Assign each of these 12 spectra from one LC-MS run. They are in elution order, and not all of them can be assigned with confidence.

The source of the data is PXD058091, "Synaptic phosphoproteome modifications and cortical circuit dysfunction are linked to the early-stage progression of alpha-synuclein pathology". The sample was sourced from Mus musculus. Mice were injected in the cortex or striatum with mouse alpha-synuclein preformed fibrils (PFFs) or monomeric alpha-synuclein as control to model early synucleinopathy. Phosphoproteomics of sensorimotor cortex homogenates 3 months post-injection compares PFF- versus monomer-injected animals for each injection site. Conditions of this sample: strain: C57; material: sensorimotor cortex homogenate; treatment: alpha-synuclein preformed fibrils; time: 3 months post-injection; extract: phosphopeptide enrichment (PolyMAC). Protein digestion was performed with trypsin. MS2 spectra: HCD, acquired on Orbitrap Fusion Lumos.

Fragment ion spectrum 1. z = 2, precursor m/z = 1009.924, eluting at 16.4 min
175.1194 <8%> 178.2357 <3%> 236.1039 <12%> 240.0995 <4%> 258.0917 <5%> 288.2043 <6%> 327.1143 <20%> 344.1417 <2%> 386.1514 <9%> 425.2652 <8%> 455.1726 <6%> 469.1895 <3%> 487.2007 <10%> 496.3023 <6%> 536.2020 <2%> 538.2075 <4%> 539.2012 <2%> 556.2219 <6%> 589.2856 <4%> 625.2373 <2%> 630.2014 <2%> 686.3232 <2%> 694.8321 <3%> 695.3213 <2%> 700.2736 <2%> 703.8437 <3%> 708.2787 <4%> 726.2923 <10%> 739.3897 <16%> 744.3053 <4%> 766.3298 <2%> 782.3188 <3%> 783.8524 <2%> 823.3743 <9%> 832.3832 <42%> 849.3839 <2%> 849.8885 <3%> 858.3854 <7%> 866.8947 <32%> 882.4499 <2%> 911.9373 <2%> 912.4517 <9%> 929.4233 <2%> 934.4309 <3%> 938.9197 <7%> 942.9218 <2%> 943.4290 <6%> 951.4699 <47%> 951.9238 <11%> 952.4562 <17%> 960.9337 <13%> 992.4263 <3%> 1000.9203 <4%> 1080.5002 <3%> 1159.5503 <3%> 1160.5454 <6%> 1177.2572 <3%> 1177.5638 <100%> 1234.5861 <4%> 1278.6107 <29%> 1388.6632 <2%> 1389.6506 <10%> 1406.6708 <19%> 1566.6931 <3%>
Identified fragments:
ion	m/z
y10	1177.5638
y8	951.4699
y14++	832.3832
y15-H3PO4++	866.8947
y11	1278.6107
y12	1406.6708
y6	739.3897
precursor-H3PO4++	960.9337
y12-NH3	1389.6506
internal-PC[Carbamidomethyl]QT	487.2007
y14-H2O++	823.3743
internal-PC[Carbamidomethyl]Q	386.1514
y1	175.1194
y3	425.2652
y10-NH3	1160.5454
y2	288.2043
y4	496.3023
internal-PC[Carbamidomethyl]	258.0917
y10++	589.2856
b7-H3PO4	744.3053
precursor-H2O++	1000.9203
y8-NH3	934.4309
y10-H2O	1159.5503
y12++	703.8437
y9	1080.5002
y13	1566.6931
y12-H2O++	694.8321
y12-H2O	1388.6632
y13++	783.8524
y12-NH3++	695.3213
Best hit: STS[Phospho]PC[Carbamidomethyl]QTPEPDNEAHIR
Posterior probability: 0.98

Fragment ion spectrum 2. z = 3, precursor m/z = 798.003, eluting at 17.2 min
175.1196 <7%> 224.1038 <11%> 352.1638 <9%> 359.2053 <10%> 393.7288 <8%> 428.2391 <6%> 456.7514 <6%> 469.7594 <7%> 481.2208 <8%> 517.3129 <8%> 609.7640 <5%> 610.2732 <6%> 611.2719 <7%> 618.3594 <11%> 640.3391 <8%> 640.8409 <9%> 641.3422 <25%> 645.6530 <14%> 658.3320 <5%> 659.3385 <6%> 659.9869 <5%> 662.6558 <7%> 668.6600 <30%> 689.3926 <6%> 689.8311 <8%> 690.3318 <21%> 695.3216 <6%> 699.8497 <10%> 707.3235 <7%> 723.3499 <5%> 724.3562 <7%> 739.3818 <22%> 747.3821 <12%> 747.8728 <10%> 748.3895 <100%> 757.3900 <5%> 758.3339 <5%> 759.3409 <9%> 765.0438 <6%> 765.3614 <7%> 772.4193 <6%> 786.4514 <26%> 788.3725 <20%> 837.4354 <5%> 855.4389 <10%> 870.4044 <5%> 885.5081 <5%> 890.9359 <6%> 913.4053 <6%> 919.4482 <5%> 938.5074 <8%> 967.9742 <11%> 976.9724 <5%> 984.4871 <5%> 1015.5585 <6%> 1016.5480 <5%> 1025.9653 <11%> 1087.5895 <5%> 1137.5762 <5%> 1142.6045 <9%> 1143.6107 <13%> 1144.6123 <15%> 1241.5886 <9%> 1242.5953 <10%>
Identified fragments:
ion	m/z
y7	786.4514
y11-H3PO4	1144.6123
y5	618.3594
y21++	1025.9653
y11	1242.5953
y14++	759.3409
y7++	393.7288
y4	517.3129
y1	175.1196
y13-NH3++	707.3235
y18++	913.4053
y6	689.3926
y8-H3PO4++	428.2391
y21-H3PO4++	976.9724
Best hit: SSS[Phospho]PGAGGGHSTSTSTS[Phospho]PATTLQR
Posterior probability: 0.45
Lower-ranked matches: S[Phospho]SSPGAGGGHSTSTSTS[Phospho]PATTLQR - 0.15; SS[Phospho]SPGAGGGHSTSTSTS[Phospho]PATTLQR - 0.10; other - 0.30
Same sequence; the site is what is uncertain.

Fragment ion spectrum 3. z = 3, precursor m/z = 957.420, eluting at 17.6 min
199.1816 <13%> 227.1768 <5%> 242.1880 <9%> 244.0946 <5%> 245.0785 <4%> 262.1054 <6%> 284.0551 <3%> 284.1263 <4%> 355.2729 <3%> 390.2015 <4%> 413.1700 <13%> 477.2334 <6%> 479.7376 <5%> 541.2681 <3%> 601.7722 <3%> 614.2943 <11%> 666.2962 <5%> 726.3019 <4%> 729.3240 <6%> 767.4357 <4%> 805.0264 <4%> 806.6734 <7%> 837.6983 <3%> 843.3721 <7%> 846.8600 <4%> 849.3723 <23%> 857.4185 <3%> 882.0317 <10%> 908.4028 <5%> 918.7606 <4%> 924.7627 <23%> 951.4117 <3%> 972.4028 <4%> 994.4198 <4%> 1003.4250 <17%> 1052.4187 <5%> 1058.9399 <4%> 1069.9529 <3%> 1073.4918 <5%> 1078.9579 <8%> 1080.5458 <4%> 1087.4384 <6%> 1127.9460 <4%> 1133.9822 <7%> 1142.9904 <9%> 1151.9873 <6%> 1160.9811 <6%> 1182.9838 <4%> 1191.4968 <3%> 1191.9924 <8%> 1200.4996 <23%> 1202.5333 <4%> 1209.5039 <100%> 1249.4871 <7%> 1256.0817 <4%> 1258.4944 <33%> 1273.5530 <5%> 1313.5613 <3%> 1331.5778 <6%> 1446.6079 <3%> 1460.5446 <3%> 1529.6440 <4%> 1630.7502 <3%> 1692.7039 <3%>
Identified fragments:
ion	m/z
y21-H3PO4++	1209.5039
y21++	1258.4944
precursor-H3PO4+++	924.7627
y17-H3PO4++	1003.4250
internal-PGEE	413.1700
a2	199.1816
y5	614.2943
y22+++	882.0317
internal-LK	242.1880
y21-H2O++	1249.4871
y11	1331.5778
y4	477.2334
y2	262.1054
y6	729.3240
y20-H3PO4++	1160.9811
b2	227.1768
y9	1073.4918
y8++	479.7376
y22-H3PO4++	1273.5530
y17++	1052.4187
y2-H2O	244.0946
y11++	666.2962
b7	767.4357
y13-H3PO4	1529.6440
y2-NH3	245.0785
y3	390.2015
internal-PGE	284.1263
y10	1202.5333
b22-H3PO4++	1256.0817
y14-H3PO4++	846.8600
b3	355.2729
y12	1446.6079
y7	857.4185
y11-H2O	1313.5613
precursor-H2O+++	951.4117
y14-H3PO4	1692.7039
y10++	601.7722
Best hit: LLKPGEEPSEYT[Phospho]DEEDTKDHSKQD
Posterior probability: 0.90
Lower-ranked matches: LLKPGEEPS[Phospho]EYTDEEDTKDHSKQD - 0.10
Same sequence; the site is what is uncertain.

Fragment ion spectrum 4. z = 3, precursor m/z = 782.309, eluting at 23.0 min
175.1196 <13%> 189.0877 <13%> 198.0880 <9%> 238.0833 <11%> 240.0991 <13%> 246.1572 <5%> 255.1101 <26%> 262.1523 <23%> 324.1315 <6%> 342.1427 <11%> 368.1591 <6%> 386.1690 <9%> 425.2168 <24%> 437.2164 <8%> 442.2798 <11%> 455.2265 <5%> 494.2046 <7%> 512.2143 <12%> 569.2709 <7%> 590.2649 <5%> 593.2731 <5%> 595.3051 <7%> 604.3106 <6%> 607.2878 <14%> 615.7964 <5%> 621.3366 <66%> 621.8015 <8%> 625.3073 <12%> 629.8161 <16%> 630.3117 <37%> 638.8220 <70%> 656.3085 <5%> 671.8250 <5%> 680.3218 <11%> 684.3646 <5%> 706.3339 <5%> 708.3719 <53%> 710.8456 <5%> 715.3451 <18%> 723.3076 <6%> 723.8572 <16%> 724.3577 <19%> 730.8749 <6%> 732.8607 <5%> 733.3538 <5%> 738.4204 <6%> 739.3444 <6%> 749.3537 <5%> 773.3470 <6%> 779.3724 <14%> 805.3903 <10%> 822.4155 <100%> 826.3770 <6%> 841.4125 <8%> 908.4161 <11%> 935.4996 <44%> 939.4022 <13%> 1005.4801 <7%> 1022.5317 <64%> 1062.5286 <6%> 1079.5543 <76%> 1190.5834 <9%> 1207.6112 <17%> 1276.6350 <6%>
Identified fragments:
ion	m/z
b7	779.3724
y8	939.4022
y1	175.1196
y4	442.2798
b8	908.4161
y8-H3PO4	841.4125
y2	246.1572
b5	593.2731
Best hit: RASYDSVEDS[Phospho]SESENS[Phospho]PVAR
Posterior probability: 0.35
Lower-ranked matches: RASYDSVEDSS[Phospho]ESENS[Phospho]PVAR - 0.20; RASYDSVEDS[Phospho]SES[Phospho]ENSPVAR - 0.20; RASYDSVEDSS[Phospho]ES[Phospho]ENSPVAR - 0.10
Same sequence; the site is what is uncertain.

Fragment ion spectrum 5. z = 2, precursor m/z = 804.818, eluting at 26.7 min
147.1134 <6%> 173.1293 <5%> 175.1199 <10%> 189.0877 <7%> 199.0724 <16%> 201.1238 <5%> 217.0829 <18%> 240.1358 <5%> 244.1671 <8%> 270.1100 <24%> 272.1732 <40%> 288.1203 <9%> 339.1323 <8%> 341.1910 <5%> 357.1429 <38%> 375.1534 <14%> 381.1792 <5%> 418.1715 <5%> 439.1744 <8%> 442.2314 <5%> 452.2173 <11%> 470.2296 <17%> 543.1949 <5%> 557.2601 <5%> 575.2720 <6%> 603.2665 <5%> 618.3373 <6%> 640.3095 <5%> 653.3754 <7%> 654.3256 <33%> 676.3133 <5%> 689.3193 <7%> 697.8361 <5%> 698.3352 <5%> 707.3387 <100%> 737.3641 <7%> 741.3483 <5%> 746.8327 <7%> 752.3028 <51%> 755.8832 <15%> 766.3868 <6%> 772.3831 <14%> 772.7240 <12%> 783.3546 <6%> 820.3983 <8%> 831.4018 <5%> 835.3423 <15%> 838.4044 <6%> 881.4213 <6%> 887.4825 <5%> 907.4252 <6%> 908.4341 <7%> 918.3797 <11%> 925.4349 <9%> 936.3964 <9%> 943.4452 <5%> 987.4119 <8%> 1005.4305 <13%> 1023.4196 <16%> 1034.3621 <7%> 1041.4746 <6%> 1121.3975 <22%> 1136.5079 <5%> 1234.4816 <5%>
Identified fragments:
ion	m/z
y6	752.3028
y2	272.1732
b4-H2O	357.1429
y6-H3PO4	654.3256
b3-H2O	270.1100
y9	1121.3975
b2	217.0829
b5-H2O	470.2296
b2-H2O	199.0724
y7-H3PO4	835.3423
b4	375.1534
y1	175.1199
b3	288.1203
y3	439.1744
a2	189.0877
y8	1034.3621
b6	575.2720
y10	1234.4816
internal-SL	201.1238
y3-H3PO4	341.1910
b10-H3PO4	943.4452
b7	676.3133
b6-H2O	557.2601
y7-H3PO4++	418.1715
y10-H3PO4	1136.5079
internal-SL-CO	173.1293
Best hit: DTASLSTT[Phospho]PSES[Phospho]PR
Posterior probability: 0.98

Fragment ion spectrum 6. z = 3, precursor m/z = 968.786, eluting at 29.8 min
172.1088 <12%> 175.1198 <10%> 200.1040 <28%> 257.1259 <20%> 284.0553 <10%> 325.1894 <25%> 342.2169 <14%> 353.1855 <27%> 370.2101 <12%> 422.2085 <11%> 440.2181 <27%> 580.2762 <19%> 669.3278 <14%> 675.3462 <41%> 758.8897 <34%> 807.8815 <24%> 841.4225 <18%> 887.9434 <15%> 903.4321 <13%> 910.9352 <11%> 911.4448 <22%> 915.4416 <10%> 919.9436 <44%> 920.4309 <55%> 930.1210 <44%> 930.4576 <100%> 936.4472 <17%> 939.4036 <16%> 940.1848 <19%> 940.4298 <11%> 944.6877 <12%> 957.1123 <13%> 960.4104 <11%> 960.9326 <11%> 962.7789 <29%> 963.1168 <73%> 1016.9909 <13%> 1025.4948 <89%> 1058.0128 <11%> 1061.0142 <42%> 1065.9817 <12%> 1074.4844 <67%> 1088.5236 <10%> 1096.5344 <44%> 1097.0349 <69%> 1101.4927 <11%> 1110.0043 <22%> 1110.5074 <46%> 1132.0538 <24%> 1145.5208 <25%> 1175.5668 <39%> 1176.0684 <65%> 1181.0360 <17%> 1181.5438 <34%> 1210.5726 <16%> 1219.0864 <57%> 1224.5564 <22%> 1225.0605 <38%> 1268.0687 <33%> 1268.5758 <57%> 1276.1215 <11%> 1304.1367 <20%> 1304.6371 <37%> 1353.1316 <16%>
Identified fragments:
ion	m/z
y19-H3PO4++	1025.4948
precursor-NH3+++	963.1168
y21-H3PO4++ M+1	1097.0349
y19++	1074.4844
y24++ M+1	1268.5758
y24-H3PO4++	1219.0864
y20++ M+1	1110.5074
y21-H3PO4++	1096.5344
y20-H3PO4++	1061.0142
y6	675.3462
b13	1175.5668
y23++ M+1	1225.0605
y26-H3PO4++ M+1	1304.6371
y14-H3PO4++	758.8897
y22++ M+1	1181.5438
y24++	1268.0687
precursor-H2O+++	962.7789
b2	200.1040
b5-NH3	440.2181
b4-NH3	353.1855
y21++	1145.5208
y22-H3PO4++	1132.0538
y14++	807.8815
y23++	1224.5564
y20++	1110.0043
b3	257.1259
y26-H3PO4++	1304.1367
y8-H3PO4	841.4225
y22++	1181.0360
y8	939.4036
y26++	1353.1316
a4	342.2169
b8-NH3	669.3278
y17-H3PO4++	903.4321
b4	370.2101
a2	172.1088
y20-NH3++	1101.4927
y1	175.1198
Best hit: QAGLSSAAAPFSSDSPRPTHPS[Phospho]PQSSTR
Posterior probability: 0.95

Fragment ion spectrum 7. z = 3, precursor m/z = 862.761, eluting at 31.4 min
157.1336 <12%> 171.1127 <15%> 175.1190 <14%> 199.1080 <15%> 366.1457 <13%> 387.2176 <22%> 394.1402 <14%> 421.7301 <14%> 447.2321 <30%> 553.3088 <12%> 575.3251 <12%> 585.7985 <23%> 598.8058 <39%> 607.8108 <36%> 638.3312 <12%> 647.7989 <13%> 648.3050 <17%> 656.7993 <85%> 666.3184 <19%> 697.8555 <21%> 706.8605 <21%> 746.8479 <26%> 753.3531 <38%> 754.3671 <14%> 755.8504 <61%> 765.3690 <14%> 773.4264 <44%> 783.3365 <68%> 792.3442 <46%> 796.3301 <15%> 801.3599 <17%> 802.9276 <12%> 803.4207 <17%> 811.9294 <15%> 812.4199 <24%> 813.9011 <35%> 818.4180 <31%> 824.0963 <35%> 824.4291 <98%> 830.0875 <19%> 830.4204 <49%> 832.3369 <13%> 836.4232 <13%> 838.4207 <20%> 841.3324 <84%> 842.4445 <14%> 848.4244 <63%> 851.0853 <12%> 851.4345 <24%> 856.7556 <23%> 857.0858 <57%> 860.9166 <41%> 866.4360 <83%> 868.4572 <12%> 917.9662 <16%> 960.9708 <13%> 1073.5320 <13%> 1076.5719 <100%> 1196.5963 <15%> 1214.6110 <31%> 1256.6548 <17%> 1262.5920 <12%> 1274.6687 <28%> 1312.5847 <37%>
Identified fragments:
ion	m/z
b10	1076.5719
y12++	656.7993
b8	866.4360
b8-H2O	848.4244
y14++	755.8504
precursor-NH3+++	857.0858
precursor-H3PO4+++ M+1	830.4204
y7	773.4264
y16++	860.9166
b7	753.3531
y12	1312.5847
y12-H3PO4++	607.8108
y12-H3PO4	1214.6110
y4	447.2321
b12	1274.6687
y14-H2O++	746.8479
precursor-H2O+++	856.7556
y7++	387.2176
y14-H3PO4++	706.8605
precursor-H3PO4+++	830.0875
b6	666.3184
b12-H2O	1256.6548
b6-H2O	648.3050
internal-PT	199.1080
y16-H3PO4++	811.9294
internal-PT-CO	171.1127
y8-H3PO4	842.4445
y8-H3PO4++	421.7301
y1	175.1190
y18++	960.9708
y12-H2O++	647.7989
a2	157.1336
y5	575.3251
Best hit: ALEQSHSLPLPTPSSTS[Phospho]PTKGNTR
Posterior probability: 0.90

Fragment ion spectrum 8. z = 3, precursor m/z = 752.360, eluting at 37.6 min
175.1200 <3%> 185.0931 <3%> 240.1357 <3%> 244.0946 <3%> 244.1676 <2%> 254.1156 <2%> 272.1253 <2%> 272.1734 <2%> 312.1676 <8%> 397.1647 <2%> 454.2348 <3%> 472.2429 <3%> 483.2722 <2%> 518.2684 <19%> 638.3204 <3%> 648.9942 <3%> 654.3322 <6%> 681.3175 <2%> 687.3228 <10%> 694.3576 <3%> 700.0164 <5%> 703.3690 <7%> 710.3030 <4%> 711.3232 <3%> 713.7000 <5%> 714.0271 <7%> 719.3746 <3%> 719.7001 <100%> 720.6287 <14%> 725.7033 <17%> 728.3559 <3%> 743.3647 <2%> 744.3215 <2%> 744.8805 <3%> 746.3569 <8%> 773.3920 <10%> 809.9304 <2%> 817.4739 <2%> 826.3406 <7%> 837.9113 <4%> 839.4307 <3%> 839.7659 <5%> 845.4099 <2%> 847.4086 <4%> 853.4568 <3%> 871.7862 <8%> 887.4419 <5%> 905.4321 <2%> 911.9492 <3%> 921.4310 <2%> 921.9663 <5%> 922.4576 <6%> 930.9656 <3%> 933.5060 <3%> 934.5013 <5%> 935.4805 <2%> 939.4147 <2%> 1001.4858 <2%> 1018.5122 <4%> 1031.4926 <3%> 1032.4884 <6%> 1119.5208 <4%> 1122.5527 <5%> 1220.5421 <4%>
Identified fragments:
ion	m/z
precursor-H3PO4+++	719.7001
y8++	518.2684
y14++	773.3920
y4++	312.1676
precursor-H2O+++	746.3569
y17-NH3++	922.4576
b12-H3PO4	1122.5527
y16++	887.4419
y17-H2O++	921.9663
y15++	837.9113
b12	1220.5421
y8-NH3	1018.5122
y17++	930.9656
y1	175.1200
internal-PS	185.0931
y13++	744.8805
internal-PGGLE	454.2348
b5-H3PO4	483.2722
Best hit: S[Phospho]ARSVEGPGGLEPSLDEYRR
Posterior probability: 0.70
Lower-ranked matches: SARS[Phospho]VEGPGGLEPSLDEYRR - 0.15
Same sequence; the site is what is uncertain.

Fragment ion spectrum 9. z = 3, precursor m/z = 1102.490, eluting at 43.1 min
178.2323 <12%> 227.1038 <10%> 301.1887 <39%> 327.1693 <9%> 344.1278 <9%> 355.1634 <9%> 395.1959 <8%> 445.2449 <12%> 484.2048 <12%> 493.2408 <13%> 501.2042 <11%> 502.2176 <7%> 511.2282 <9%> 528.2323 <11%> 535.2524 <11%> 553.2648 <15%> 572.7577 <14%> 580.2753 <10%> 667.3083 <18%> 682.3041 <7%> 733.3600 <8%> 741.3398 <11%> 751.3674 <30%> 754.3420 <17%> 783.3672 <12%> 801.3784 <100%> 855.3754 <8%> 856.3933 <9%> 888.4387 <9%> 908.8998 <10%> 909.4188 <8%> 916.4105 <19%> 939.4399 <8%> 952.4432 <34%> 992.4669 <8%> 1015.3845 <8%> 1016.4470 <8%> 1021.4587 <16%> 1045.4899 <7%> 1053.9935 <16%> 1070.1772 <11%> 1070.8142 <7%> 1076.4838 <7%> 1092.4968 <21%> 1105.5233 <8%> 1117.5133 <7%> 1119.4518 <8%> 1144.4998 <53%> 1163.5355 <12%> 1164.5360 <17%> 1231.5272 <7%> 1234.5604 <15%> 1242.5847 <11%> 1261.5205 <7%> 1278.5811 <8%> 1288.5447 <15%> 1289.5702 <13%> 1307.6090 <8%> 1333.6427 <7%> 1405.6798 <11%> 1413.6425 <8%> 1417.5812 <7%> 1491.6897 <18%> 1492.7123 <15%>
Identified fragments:
ion	m/z
y10	952.4432
y12-H3PO4	1092.4968
y7	667.3083
y13-H3PO4 M+1	1164.5360
y8	754.3420
y11-H3PO4	1021.4587
y5	493.2408
y13-H3PO4	1163.5355
y6	580.2753
internal-EAGP	355.1634
y11	1119.4518
b16-H2O	1413.6425
y13	1261.5205
Best hit: YGVGEAGPGVETGEAGLGGGSGGGAAAS[Phospho]PTSSSGSSSR
Posterior probability: 0.90

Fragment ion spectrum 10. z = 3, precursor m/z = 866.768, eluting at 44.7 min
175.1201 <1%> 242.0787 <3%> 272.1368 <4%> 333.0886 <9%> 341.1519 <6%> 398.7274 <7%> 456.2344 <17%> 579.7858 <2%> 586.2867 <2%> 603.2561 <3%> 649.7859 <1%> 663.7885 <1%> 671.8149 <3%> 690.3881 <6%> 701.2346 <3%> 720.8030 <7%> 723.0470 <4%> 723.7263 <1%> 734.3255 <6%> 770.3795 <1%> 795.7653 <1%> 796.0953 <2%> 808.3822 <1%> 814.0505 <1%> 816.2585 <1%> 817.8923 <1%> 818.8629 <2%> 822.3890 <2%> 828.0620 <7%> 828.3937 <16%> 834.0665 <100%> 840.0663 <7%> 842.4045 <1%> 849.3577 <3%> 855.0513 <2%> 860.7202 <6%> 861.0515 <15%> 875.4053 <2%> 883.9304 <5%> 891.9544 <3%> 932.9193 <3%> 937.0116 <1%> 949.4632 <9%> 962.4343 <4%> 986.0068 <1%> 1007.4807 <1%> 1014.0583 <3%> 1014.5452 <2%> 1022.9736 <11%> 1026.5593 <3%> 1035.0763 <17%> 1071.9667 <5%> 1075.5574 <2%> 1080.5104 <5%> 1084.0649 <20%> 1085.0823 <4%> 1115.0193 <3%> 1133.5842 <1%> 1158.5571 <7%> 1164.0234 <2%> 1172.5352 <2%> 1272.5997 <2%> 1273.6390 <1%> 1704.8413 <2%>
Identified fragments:
ion	m/z
y19++	1084.0649
y19-H3PO4++	1035.0763
b3	333.0886
y7++	398.7274
b10	1158.5571
b10++	579.7858
y19-NH3++	1075.5574
y10++	586.2867
b16-H3PO4	1704.8413
y17-H3PO4++	937.0116
y17++	986.0068
y20++	1133.5842
y1	175.1201
Best hit: DGC[Carbamidomethyl]VPVFQVRPTAPPT[Phospho]PSSRPPR
Posterior probability: 0.80
Lower-ranked matches: DGC[Carbamidomethyl]VPVFQVRPTAPPTPSS[Phospho]RPPR - 0.05; other - 0.15
Same sequence; the site is what is uncertain.

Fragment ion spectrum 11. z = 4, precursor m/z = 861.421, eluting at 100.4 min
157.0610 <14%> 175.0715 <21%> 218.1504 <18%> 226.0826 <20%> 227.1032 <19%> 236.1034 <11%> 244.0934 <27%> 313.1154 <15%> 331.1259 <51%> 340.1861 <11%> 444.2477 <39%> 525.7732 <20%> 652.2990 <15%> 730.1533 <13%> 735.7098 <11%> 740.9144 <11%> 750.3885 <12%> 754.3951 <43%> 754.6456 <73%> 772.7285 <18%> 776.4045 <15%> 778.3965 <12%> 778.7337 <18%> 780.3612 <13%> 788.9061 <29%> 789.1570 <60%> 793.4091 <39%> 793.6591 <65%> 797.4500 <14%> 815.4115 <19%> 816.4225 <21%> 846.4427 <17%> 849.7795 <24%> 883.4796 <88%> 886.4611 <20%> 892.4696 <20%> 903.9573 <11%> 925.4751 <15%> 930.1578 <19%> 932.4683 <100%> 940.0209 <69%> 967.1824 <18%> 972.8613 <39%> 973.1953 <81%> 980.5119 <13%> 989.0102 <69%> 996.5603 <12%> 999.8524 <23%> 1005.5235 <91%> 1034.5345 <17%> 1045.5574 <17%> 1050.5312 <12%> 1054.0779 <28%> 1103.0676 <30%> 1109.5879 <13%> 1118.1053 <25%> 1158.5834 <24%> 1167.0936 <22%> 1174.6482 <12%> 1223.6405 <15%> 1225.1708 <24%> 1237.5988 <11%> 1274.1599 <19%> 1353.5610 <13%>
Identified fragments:
ion	m/z
y17++	932.4683
y27+++	1005.5235
y17-H3PO4++	883.4796
y18-H3PO4++	940.0209
y18++	989.0102
b4-H3PO4	331.1259
y4	444.2477
y20++	1103.0676
y20-H3PO4++	1054.0779
b3-H2O	244.0934
y21-H3PO4++	1118.1053
y21-NH3++	1158.5834
y23+++	849.7795
y23-H3PO4++	1225.1708
y21++	1167.0936
b2	175.0715
y9++	525.7732
y24+++	892.4696
y23++	1274.1599
internal-PE	227.1032
y25+++	930.1578
y21+++ M+1	778.7337
y2	218.1504
y15++	846.4427
y19++	1045.5574
y22++	1223.6405
y15-H3PO4++	797.4500
b2-H2O	157.0610
b12	1353.5610
y19-H3PO4++	996.5603
y22-H3PO4++	1174.6482
y9	1050.5312
y21+++	778.3965
y16++	903.9573
y14-H3PO4++	740.9144
y20+++	735.7098
internal-PEL	340.1861
Best hit: SSSS[Phospho]PELQTLQDILGDLGDKIDIGRLS[Phospho]PEAK
Posterior probability: 0.50
Lower-ranked matches: SSS[Phospho]SPELQTLQDILGDLGDKIDIGRLS[Phospho]PEAK - 0.25; S[Phospho]SSSPELQTLQDILGDLGDKIDIGRLS[Phospho]PEAK - 0.15; SS[Phospho]SSPELQTLQDILGDLGDKIDIGRLS[Phospho]PEAK - 0.10
Same sequence; the site is what is uncertain.

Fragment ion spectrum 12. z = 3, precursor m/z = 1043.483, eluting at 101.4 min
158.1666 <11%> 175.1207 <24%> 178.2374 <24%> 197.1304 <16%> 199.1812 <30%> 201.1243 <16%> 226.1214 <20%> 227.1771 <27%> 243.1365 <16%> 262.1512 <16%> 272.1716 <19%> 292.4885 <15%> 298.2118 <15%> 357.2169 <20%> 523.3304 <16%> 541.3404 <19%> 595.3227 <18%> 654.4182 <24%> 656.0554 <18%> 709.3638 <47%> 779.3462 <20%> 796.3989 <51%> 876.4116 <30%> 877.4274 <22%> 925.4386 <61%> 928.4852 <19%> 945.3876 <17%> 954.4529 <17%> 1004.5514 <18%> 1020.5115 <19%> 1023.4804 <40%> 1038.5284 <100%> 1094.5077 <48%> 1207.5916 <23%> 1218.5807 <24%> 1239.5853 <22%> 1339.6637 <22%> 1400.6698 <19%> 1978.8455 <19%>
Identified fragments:
ion	m/z
y10	1038.5284
y9	925.4386
y8	796.3989
y7	709.3638
internal-IL-CO	199.1812
y17-H3PO4++	876.4116
internal-IL	227.1771
y1	175.1207
b7	654.4182
b4	357.2169
b6	541.3404
y10-H2O	1020.5115
y5	595.3227
internal-EL	243.1365
internal-LS	201.1243
y2	262.1512
b6-H2O	523.3304
internal-LAL	298.2118
Best hit: TALALAITDS[Phospho]ELSDEEAS[Phospho]ILESGGFSVSR
Posterior probability: 0.45
Lower-ranked matches: TALALAITDS[Phospho]ELS[Phospho]DEEASILESGGFSVSR - 0.20; TALALAITDSELS[Phospho]DEEAS[Phospho]ILESGGFSVSR - 0.10; TALALAIT[Phospho]DSELSDEEAS[Phospho]ILESGGFSVSR - 0.05; other - 0.20
Same sequence; the site is what is uncertain.